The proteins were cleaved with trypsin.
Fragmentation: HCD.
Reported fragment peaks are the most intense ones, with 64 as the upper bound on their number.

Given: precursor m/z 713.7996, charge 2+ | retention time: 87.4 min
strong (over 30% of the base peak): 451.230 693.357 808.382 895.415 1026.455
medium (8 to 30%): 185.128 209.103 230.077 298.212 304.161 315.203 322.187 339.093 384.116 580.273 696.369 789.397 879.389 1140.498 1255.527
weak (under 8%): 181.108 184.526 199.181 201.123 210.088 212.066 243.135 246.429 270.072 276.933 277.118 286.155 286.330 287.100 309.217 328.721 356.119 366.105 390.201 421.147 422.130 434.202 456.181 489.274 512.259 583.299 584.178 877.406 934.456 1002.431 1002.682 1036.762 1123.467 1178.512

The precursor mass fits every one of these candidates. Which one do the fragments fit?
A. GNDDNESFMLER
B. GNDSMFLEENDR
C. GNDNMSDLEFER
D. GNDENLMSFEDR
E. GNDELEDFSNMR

Choice C (GNDNMSDLEFER). Per candidate, the matched b and y ions number 4 for A, 3 for B, 10 for C, 3 for D and 3 for E.

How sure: 0.99
Fragment annotation: internal ND at 230.077, internal LE at 243.135, b3-NH3 at 270.072, internal EF at 277.118, y2-H2O at 286.155, b3 at 287.100, y2 at 304.161, b4-NH3 at 384.116, internal LEF at 390.201, y3-NH3 at 434.202, y3 at 451.230, y4 at 580.273, y5 at 693.357, y6 at 808.382, y7-H2O at 877.406, y7 at 895.415, y8 at 1026.455, y9-NH3 at 1123.467, y9 at 1140.498, y10 at 1255.527